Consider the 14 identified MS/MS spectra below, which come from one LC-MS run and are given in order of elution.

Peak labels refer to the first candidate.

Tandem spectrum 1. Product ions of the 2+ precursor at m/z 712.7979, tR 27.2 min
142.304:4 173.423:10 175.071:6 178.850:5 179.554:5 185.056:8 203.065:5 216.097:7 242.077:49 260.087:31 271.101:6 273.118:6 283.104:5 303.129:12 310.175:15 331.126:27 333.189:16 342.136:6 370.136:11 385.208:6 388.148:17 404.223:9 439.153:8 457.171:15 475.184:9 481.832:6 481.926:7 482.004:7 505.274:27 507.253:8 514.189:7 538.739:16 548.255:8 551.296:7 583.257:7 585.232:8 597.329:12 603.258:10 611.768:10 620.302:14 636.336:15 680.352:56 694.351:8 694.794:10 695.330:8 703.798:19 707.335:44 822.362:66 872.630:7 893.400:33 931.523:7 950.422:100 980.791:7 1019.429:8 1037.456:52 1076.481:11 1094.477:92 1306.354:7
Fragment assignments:
| m/z | ion |
|---|---|
| 175.071 | a(2) |
| 185.056 | b(2)-H2O |
| 203.065 | b(2) |
| 216.097 | internal-SGA |
| 242.077 | b(3)-H2O |
| 260.087 | b(3) |
| 273.118 | internal-SGAG |
| 303.129 | a(4) |
| 331.126 | b(4) |
| 333.189 | y(3) |
| 370.136 | b(5)-H2O |
| 388.148 | b(5) |
| 404.223 | y(4) |
| 457.171 | b(6)-H2O |
| 475.184 | b(6) |
| 505.274 | y(5) |
| 514.189 | b(7)-H2O |
| 538.739 | y(12)-H2O^2+ |
| 583.257 | y(13)^2+ |
| 585.232 | b(8)-H2O |
| 603.258 | y(14)-NH3^2+ |
| 611.768 | y(14)^2+ |
| 620.302 | y(6) |
| 703.798 | prec-H2O^2+ |
| 707.335 | y(7) |
| 822.362 | y(8) |
| 893.400 | y(9) |
| 950.422 | y(10) |
| 1037.456 | y(11) |
| 1094.477 | y(12) |
Candidate peptides: {"DSGAGSGADSDTASAR": "high"}
Calculated monoisotopic mass: 1423.5811 Da
Measured neutral mass: 1423.581 Da

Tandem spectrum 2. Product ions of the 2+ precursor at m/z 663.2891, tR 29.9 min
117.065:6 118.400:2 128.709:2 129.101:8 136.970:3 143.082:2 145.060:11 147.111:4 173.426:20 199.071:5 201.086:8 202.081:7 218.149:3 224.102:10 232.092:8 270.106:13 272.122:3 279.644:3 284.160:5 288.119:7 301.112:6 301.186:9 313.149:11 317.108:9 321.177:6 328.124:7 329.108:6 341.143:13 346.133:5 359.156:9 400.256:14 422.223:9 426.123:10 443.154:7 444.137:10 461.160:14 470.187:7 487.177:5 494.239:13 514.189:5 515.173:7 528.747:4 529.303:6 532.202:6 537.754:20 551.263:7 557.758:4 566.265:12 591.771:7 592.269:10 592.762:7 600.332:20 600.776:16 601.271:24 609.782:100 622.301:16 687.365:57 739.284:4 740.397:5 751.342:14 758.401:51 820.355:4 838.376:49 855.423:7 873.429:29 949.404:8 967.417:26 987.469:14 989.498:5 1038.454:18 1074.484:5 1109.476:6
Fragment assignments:
| m/z | ion |
|---|---|
| 129.101 | y(1)-H2O |
| 147.111 | y(1) |
| 199.071 | b(2)-H2O |
| 270.106 | b(3)-H2O |
| 272.122 | internal-AAE |
| 288.119 | b(3) |
| 321.177 | y(3) |
| 341.143 | b(4)-H2O |
| 359.156 | b(4) |
| 422.223 | y(4) |
| 470.187 | b(5)-H2O |
| 551.263 | y(5) |
| 622.301 | y(6) |
| 751.342 | y(7) |
| 820.355 | y(8)-H2O |
| 838.376 | y(8) |
| 949.404 | y(9)-H2O |
| 967.417 | y(9) |
| 1038.454 | y(10) |
| 1109.476 | y(11) |
Candidate peptides: {"ESAAESEAETSSK": "high"}
Calculated monoisotopic mass: 1324.5630 Da
Measured neutral mass: 1324.564 Da

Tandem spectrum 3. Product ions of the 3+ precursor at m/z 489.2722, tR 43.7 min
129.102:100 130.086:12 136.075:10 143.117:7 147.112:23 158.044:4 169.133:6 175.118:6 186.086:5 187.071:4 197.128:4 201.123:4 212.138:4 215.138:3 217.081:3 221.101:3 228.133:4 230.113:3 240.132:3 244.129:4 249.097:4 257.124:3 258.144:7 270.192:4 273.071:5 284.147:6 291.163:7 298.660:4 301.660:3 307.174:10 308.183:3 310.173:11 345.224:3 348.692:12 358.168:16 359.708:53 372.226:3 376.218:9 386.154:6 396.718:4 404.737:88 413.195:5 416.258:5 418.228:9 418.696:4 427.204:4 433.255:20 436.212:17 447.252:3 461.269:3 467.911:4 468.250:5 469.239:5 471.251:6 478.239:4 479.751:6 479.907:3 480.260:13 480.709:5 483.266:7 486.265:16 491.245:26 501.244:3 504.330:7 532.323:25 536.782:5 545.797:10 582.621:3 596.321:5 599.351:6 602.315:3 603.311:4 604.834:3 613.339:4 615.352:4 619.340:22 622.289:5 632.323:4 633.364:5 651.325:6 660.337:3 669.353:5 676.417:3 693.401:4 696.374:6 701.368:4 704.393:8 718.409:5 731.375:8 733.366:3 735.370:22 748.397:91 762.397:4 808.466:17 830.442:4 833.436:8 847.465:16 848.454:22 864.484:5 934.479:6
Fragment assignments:
| m/z | ion |
|---|---|
| 129.102 | y(1)-H2O |
| 130.086 | y(1)-NH3 |
| 136.075 | Imm-Y |
| 147.112 | y(1) |
| 258.144 | y(2)-NH3 |
| 270.192 | b(2) |
| 301.660 | y(5)-NH3^2+ |
| 308.183 | b(5)-H2O^2+ |
| 310.173 | y(5)^2+ |
| 359.708 | y(6)^2+ |
| 376.218 | y(3) |
| 433.255 | b(3) |
| 483.266 | prec-H2O^3+ |
| 491.245 | y(4) |
| 504.330 | a(4) |
| 532.323 | b(4) |
| 545.797 | b(9)^2+ |
| 596.321 | b(10)^2+ |
| 602.315 | y(5)-NH3 |
| 619.340 | y(5) |
| 718.409 | y(6) |
| 731.375 | b(6)-NH3 |
| 748.397 | b(6) |
| 830.442 | b(7)-NH3 |
| 833.436 | y(7) |
| 847.465 | b(7) |
| 934.479 | y(8) |
Candidate peptides: {"RLYVTDVKDTQK": "high"}
Calculated monoisotopic mass: 1464.7936 Da
Measured neutral mass: 1464.795 Da

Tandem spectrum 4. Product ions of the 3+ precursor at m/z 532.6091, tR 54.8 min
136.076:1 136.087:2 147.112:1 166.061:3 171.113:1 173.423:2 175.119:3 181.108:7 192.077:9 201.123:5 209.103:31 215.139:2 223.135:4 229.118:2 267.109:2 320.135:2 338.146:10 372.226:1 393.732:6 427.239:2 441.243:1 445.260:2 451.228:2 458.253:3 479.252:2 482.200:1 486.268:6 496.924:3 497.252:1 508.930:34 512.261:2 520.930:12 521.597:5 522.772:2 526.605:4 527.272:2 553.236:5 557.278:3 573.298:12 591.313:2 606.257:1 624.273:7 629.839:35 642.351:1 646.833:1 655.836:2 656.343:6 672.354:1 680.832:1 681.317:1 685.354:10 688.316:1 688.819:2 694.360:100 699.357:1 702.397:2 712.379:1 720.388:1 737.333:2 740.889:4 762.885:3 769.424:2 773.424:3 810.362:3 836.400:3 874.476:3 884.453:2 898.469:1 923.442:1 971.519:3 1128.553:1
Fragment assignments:
| m/z | ion |
|---|---|
| 175.119 | y(1) |
| 181.108 | a(2) |
| 201.123 | internal-VE-CO |
| 209.103 | b(2) |
| 215.139 | internal-LT |
| 223.135 | y(3)^2+ |
| 229.118 | internal-VE |
| 267.109 | internal-HE |
| 320.135 | b(3)-H2O |
| 338.146 | b(3) |
| 393.732 | y(6)^2+ |
| 445.260 | y(3) |
| 451.228 | b(4) |
| 458.253 | y(7)^2+ |
| 508.930 | y(12)^3+ |
| 522.772 | y(8)^2+ |
| 526.605 | prec-H2O^3+ |
| 557.278 | y(4)-NH3 |
| 573.298 | y(9)^2+ |
| 629.839 | y(10)^2+ |
| 656.343 | y(5)-NH3 |
| 681.317 | b(6) |
| 685.354 | y(11)-H2O^2+ |
| 694.360 | y(11)^2+ |
| 762.885 | y(12)^2+ |
| 769.424 | y(6)-NH3 |
| 810.362 | b(7) |
| 898.469 | y(7)-NH3 |
| 923.442 | b(8) |
| 1128.553 | y(9)-NH3 |
Candidate peptides: {"AHELTEEIVENRR": "high"}
Calculated monoisotopic mass: 1594.8063 Da
Measured neutral mass: 1594.805 Da

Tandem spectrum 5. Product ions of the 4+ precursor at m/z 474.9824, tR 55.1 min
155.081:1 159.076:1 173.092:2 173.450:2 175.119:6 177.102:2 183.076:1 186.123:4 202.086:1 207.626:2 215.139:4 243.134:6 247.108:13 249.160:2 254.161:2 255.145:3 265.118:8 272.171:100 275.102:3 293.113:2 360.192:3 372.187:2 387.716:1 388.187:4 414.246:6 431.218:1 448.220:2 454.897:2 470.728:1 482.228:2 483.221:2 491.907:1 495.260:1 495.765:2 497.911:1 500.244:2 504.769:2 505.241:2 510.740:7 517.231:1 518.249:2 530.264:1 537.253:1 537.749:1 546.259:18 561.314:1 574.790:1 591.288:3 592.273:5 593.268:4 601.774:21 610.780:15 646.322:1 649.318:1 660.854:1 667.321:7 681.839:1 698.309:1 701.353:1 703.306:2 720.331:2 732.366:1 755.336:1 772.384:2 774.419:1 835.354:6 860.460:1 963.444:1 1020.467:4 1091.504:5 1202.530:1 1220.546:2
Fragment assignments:
| m/z | ion |
|---|---|
| 175.119 | y(1) |
| 186.123 | internal-GK |
| 215.139 | internal-IE-CO |
| 243.134 | internal-IE |
| 254.161 | y(2)-H2O |
| 255.145 | y(2)-NH3 |
| 265.118 | a(2) |
| 272.171 | y(2) |
| 275.102 | b(2)-H2O |
| 293.113 | b(2) |
| 360.192 | y(6)^2+ |
| 372.187 | internal-KDQ |
| 388.187 | b(3)-H2O |
| 431.218 | y(12)^3+ |
| 448.220 | internal-KGFD |
| 454.897 | y(13)^3+ |
| 470.728 | prec-NH3^4+ |
| 497.911 | y(14)^3+ |
| 517.231 | b(4)-H2O |
| 591.288 | y(5) |
| 646.322 | y(12)^2+ |
| 681.839 | y(13)^2+ |
Candidate peptides: {"EYIEAGKDQSGKGFDPR": "high"}
Calculated monoisotopic mass: 1895.9014 Da
Measured neutral mass: 1895.900 Da
Probable second peptide in the scan: TFRPTEKFPAAR, charge 3, m/z 474.26; its peaks: y(4) 414.246, y(5) 561.314, b(6) 732.366, b(7) 860.460

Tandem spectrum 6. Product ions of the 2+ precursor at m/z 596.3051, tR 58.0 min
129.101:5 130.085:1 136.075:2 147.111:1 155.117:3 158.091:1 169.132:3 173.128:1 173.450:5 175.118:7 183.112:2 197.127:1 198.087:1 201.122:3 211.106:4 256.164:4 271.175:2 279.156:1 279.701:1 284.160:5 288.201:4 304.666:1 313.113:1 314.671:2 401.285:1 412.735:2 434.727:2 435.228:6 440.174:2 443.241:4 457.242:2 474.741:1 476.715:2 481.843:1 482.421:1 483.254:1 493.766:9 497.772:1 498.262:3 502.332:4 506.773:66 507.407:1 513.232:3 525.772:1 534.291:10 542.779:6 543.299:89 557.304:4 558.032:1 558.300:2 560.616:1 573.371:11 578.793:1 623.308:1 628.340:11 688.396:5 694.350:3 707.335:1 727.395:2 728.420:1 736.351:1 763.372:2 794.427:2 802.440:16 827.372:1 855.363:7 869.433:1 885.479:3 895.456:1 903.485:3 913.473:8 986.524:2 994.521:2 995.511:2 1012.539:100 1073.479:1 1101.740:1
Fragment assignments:
| m/z | ion |
|---|---|
| 158.091 | y(1)-NH3 |
| 175.118 | y(1) |
| 271.175 | y(2)-NH3 |
| 288.201 | y(2) |
| 401.285 | y(3) |
| 443.241 | y(8)-H2O^2+ |
| 502.332 | y(4) |
| 573.371 | y(5) |
| 688.396 | y(6) |
| 802.440 | y(7) |
| 885.479 | y(8)-H2O |
| 903.485 | y(8) |
Candidate peptides: {"[Acetyl]-M[Oxidation]VTNDATILR": "fairly high"}
Calculated monoisotopic mass: 1190.5965 Da
Measured neutral mass: 1190.596 Da

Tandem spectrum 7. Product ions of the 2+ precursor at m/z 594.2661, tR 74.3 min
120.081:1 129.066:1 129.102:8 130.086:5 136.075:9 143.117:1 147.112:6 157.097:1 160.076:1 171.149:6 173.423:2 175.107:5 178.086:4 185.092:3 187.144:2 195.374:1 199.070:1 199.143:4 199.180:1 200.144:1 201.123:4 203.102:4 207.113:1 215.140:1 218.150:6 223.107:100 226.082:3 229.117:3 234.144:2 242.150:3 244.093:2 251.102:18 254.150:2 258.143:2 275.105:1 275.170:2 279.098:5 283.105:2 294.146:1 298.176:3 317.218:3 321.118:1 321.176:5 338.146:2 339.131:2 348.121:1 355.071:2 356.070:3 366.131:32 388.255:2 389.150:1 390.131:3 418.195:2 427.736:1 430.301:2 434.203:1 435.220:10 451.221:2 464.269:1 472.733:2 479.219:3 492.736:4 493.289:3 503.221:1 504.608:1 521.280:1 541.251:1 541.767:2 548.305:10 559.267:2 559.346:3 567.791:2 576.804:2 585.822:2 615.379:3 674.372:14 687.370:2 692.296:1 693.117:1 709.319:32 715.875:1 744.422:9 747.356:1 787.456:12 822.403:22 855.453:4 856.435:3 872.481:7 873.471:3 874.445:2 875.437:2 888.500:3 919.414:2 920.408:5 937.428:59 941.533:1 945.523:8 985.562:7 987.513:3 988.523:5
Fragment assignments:
| m/z | ion |
|---|---|
| 129.102 | y(1)-H2O |
| 130.086 | y(1)-NH3 |
| 136.075 | Imm-Y |
| 147.112 | y(1) |
| 201.123 | internal-DL-CO |
| 223.107 | a(2) |
| 229.117 | internal-DL |
| 234.144 | y(2) |
| 251.102 | b(2) |
| 275.105 | internal-LC[+58.0055] |
| 279.098 | internal-YD |
| 321.176 | y(3) |
| 348.121 | b(3)-H2O |
| 366.131 | b(3) |
| 389.150 | internal-C[+58.0055]IN |
| 390.131 | internal-DLC[+58.0055] |
| 418.195 | y(4)-NH3 |
| 435.220 | y(4) |
| 548.305 | y(5) |
| 692.296 | y(6)-NH3 |
| 709.319 | y(6) |
| 822.403 | y(7) |
| 919.414 | y(8)-H2O |
| 920.408 | y(8)-NH3 |
| 937.428 | y(8) |
Candidate peptides: {"SYDLC[+58.0055]INSSK": "fairly high"}
Measured neutral mass: 1186.518 Da
Probable second peptide in the scan: TTLQENLLQK, charge 2, m/z 594.34; its peaks: b(2) 203.102, y(2) 275.170, y(3) 388.255, y(5) 615.379, y(6) 744.422, y(7) 872.481, y(8) 985.562

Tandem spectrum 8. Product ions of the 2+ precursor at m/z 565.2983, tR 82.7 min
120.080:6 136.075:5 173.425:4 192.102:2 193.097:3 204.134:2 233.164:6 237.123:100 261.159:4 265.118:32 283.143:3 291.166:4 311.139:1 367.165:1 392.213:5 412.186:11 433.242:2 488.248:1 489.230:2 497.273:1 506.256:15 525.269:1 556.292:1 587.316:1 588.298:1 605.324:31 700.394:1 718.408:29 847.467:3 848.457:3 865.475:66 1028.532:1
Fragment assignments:
| m/z | ion |
|---|---|
| 120.080 | Imm-F |
| 136.075 | Imm-Y |
| 204.134 | y(2) |
| 237.123 | a(2) |
| 265.118 | b(2) |
| 433.242 | y(8)^2+ |
| 506.256 | y(9)-NH3^2+ |
| 556.292 | prec-H2O^2+ |
| 847.467 | y(8)-H2O |
| 848.457 | y(8)-NH3 |
| 865.475 | y(8) |
| 1028.532 | y(9) |
Candidate peptides: {"TYKLSFEGGK": "fairly high"}
Calculated monoisotopic mass: 1128.5815 Da
Measured neutral mass: 1128.582 Da

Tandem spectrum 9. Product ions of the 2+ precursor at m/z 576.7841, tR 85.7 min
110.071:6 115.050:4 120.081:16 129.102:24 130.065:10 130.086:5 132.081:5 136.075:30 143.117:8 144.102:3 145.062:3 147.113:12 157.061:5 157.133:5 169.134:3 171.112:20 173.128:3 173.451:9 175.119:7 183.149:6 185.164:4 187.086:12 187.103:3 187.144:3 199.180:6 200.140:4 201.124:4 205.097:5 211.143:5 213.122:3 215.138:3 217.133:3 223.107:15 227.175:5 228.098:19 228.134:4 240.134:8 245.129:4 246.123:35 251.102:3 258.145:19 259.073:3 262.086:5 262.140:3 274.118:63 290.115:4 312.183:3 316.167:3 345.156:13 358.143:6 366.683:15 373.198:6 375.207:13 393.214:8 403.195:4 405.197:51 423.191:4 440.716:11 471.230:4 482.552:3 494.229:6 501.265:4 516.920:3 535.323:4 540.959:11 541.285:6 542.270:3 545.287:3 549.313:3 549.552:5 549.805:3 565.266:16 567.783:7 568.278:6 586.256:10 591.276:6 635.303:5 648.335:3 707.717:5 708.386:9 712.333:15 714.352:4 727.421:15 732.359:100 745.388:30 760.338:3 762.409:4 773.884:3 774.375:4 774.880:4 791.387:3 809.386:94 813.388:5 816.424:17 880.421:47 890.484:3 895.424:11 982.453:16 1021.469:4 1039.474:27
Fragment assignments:
| m/z | ion |
|---|---|
| 129.102 | y(1)-H2O |
| 130.086 | y(1)-NH3 |
| 136.075 | Imm-Y |
| 143.117 | a(2) |
| 147.113 | y(1) |
| 171.112 | b(2) |
| 240.134 | b(3)-H2O |
| 258.145 | b(3) |
| 262.140 | y(2) |
| 358.143 | internal-PC[+58.0055]V |
| 366.683 | y(6)^2+ |
| 403.195 | b(4)-H2O |
| 471.230 | internal-PC[+58.0055]VL |
| 567.783 | prec-H2O^2+ |
| 586.256 | internal-PC[+58.0055]VLD |
| 635.303 | y(5) |
| 714.352 | y(6)-H2O |
| 732.359 | y(6) |
| 760.338 | b(7)-H2O |
| 895.424 | y(7) |
| 982.453 | y(8) |
| 1021.469 | y(9)-H2O |
| 1039.474 | y(9) |
Candidate peptides: {"LGSYPC[+58.0055]VLDK": "fairly high"}
Measured neutral mass: 1151.554 Da

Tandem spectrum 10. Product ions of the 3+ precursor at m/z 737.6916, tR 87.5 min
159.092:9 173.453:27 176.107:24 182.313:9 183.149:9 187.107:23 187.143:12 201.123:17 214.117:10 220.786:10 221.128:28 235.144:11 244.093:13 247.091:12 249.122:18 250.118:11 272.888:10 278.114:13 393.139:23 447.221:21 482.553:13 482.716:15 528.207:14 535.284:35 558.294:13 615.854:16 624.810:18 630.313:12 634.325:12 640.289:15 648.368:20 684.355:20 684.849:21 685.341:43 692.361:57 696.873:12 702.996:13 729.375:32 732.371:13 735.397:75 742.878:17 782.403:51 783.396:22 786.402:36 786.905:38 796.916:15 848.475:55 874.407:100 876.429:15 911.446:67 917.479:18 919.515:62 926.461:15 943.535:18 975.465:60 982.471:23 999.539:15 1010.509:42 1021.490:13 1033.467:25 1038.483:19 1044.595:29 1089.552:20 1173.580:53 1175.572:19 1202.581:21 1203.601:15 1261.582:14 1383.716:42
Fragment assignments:
| m/z | ion |
|---|---|
| 221.128 | a(2) |
| 249.122 | b(2) |
| 447.221 | y(8)-H2O^2+ |
| 692.361 | y(12)^2+ |
| 742.878 | y(13)^2+ |
| 782.403 | y(7) |
| 786.402 | y(14)^2+ |
| 786.905 | y(14)^2+ isotope |
| 911.446 | y(8) |
| 1010.509 | y(9) |
| 1038.483 | b(9) |
| 1173.580 | y(10) |
| 1383.716 | y(12) |
Candidate peptides: {"FTNNYSTPIYVEGYTEGKK": "fairly high"}
Calculated monoisotopic mass: 2210.0532 Da
Measured neutral mass: 2210.053 Da

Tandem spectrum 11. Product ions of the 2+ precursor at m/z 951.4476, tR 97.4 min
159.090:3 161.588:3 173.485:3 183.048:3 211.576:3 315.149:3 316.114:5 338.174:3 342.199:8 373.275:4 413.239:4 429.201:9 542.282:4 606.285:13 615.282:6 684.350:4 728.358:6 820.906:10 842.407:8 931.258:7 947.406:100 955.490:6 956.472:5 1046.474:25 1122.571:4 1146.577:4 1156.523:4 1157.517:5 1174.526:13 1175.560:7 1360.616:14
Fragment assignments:
| m/z | ion |
|---|---|
| 159.090 | Imm-W |
| 316.114 | internal-DAE |
| 342.199 | b(3) |
| 413.239 | b(4) |
| 429.201 | internal-IDAE |
| 542.282 | b(5) |
| 606.285 | y(6) |
| 728.358 | b(6) |
| 947.406 | y(9) |
| 955.490 | b(8) |
| 1046.474 | y(10) |
| 1156.523 | y(11)-H2O |
| 1157.517 | y(11)-NH3 |
| 1174.526 | y(11) |
| 1360.616 | y(12) |
Candidate peptides: {"LIDAEWQVPEDGTSGER": "fairly high"}
Calculated monoisotopic mass: 1900.8803 Da
Measured neutral mass: 1900.881 Da

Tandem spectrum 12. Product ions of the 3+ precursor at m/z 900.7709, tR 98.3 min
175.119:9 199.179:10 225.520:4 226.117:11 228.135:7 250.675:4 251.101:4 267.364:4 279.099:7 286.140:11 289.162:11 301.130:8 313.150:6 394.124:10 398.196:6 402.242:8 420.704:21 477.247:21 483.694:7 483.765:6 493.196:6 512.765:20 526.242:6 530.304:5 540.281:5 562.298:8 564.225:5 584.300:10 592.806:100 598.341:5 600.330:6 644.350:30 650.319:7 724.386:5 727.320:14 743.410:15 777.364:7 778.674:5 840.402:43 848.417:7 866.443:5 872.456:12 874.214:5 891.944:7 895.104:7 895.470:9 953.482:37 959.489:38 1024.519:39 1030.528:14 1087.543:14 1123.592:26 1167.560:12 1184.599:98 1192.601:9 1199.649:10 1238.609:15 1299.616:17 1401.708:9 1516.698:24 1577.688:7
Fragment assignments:
| m/z | ion |
|---|---|
| 175.119 | y(1) |
| 226.117 | internal-PQ |
| 228.135 | internal-NI |
| 251.101 | internal-DY-CO |
| 279.099 | internal-DY |
| 286.140 | internal-AVD |
| 289.162 | y(2) |
| 301.130 | b(2) |
| 313.150 | internal-PQS |
| 394.124 | internal-DYD |
| 402.242 | y(3) |
| 420.704 | b(7)^2+ |
| 477.247 | b(8)^2+ |
| 493.196 | internal-VDYD |
| 512.765 | b(9)^2+ |
| 526.242 | b(4) |
| 530.304 | y(4) |
| 540.281 | internal-PQSNI |
| 562.298 | b(10)^2+ |
| 584.300 | y(11)-NH3^2+ |
| 592.806 | y(11)^2+ |
| 644.350 | y(5) |
| 650.319 | y(12)^2+ |
| 727.320 | b(6) |
| 743.410 | y(6) |
| 840.402 | b(7) |
| 872.456 | y(7) |
| 895.104 | prec-NH3^3+ |
| 953.482 | b(8) |
| 959.489 | y(8) |
| 1024.519 | b(9) |
| 1030.528 | y(9) |
| 1087.543 | y(10) |
| 1123.592 | b(10) |
| 1167.560 | y(11)-NH3 |
| 1184.599 | y(11) |
| 1238.609 | b(11) |
| 1299.616 | y(12) |
| 1516.698 | b(13) |
Candidate peptides: {"HYPQSNIIAVDYDPGASEVNQLNR": "high"}
Calculated monoisotopic mass: 2699.2940 Da
Measured neutral mass: 2699.291 Da

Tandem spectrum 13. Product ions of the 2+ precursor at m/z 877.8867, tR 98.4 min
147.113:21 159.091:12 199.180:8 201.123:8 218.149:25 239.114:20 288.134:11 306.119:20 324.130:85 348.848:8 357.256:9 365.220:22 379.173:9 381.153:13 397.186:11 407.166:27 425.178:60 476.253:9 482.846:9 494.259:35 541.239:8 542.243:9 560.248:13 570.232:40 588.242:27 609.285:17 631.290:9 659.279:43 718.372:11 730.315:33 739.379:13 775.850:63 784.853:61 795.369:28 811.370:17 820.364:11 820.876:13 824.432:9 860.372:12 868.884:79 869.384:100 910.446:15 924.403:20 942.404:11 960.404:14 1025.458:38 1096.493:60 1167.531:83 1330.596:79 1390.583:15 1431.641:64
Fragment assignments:
| m/z | ion |
|---|---|
| 147.113 | y(1) |
| 159.091 | Imm-W |
| 201.123 | y(2)-NH3 |
| 218.149 | y(2) |
| 239.114 | internal-HT |
| 306.119 | b(3)-H2O |
| 324.130 | b(3) |
| 365.220 | y(3) |
| 397.186 | a(4) |
| 407.166 | b(4)-H2O |
| 425.178 | b(4) |
| 476.253 | y(4)-H2O |
| 494.259 | y(4) |
| 560.248 | a(5) |
| 570.232 | b(5)-H2O |
| 588.242 | b(5) |
| 609.285 | y(5) |
| 659.279 | b(6) |
| 730.315 | b(7) |
| 775.850 | y(13)-H2O^2+ |
| 784.853 | y(13)^2+ |
| 795.369 | y(6) |
| 811.370 | y(14)-H2O^2+ |
| 868.884 | prec-H2O^2+ |
| 869.384 | prec-H2O^2+ isotope |
| 924.403 | y(7) |
| 960.404 | b(9) |
| 1025.458 | y(8) |
| 1096.493 | y(9) |
| 1167.531 | y(10) |
| 1330.596 | y(11) |
| 1431.641 | y(12) |
Candidate peptides: {"DAHTYAATEWDEFAK": "high"}
Calculated monoisotopic mass: 1753.7584 Da
Measured neutral mass: 1753.759 Da

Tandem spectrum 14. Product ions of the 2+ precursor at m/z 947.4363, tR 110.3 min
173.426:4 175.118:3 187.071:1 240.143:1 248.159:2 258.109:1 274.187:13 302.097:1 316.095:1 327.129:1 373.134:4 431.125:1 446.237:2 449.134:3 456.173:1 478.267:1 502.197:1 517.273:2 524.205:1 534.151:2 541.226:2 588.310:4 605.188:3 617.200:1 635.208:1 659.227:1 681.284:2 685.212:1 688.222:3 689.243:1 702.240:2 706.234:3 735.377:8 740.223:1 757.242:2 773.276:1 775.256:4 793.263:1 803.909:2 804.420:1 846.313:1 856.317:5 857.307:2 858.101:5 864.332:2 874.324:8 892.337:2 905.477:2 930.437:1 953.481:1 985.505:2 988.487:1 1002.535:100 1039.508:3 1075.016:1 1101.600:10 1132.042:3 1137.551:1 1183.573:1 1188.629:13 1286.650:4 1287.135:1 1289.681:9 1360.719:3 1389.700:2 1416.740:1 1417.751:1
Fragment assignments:
| m/z | ion |
|---|---|
| 175.118 | y(1) |
| 187.071 | internal-GE |
| 258.109 | b(3) |
| 274.187 | y(2) |
| 302.097 | internal-GED |
| 373.134 | b(4) |
| 446.237 | y(4) |
| 449.134 | internal-DC[+58.0055]AT |
| 517.273 | y(5) |
| 534.151 | b(5) |
| 588.310 | y(6) |
| 605.188 | b(6) |
| 688.222 | b(7)-H2O |
| 706.234 | b(7) |
| 735.377 | y(7) |
| 775.256 | b(8)-H2O |
| 793.263 | b(8) |
| 874.324 | b(9)-H2O |
| 892.337 | b(9) |
| 905.477 | y(9) |
| 985.505 | y(10)-NH3 |
| 1002.535 | y(10) |
| 1101.600 | y(11) |
| 1188.629 | y(12) |
| 1289.681 | y(13) |
| 1360.719 | y(14) |
Candidate peptides: {"AGEDC[+58.0055]ATSVPGIFAAGDVR": "fairly high"}
Measured neutral mass: 1892.858 Da

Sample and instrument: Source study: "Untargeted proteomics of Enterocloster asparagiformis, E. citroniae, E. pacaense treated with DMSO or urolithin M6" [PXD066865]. The sample: material: cell lysate; treatment: vehicle (DMSO); time: 4 h. For digestion, trypsin was used. The mass spectrometer used for acquisition was Orbitrap Fusion.